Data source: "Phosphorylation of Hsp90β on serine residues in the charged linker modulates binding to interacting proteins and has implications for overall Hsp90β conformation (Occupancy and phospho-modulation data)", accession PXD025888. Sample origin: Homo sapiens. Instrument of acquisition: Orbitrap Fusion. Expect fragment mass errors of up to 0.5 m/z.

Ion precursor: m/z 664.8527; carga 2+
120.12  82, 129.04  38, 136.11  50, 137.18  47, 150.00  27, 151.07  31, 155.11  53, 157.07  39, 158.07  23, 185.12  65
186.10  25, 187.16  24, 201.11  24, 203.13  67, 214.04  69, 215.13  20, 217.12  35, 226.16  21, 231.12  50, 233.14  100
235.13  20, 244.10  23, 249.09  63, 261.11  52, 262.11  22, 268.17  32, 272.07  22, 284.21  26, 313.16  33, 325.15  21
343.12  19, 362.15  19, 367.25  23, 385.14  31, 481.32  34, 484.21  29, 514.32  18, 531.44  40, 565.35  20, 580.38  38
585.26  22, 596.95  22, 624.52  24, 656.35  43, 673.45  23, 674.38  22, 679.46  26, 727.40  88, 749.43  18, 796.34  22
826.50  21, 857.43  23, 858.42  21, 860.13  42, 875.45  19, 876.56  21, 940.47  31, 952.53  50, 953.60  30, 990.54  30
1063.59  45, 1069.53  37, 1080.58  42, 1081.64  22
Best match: TM(ox)QGSEVVNVLK(+8) (prob. 99%)
Modifications: oxidation on M2 and a heavy SILAC label on K12
Monoisotopic mass: 1327.6897 Da
Mass error: +0.9 ppm
Cleavages seen: 8 of 11
Species: Homo sapiens
Measured neutral mass: 1327.691 Da
Annotated peaks: 155.11 -> y1 | 268.17 -> y2 | 367.25 -> y3 | 481.32 -> y4 | 580.38 -> y5 | 679.46 -> y6 | 952.53 -> y9 | 1080.58 -> y10 | 249.09 -> b2 | 749.43 -> b7 | 231.12 -> b2-H2O | 953.60 -> y9 13C | 1081.64 -> y10 13C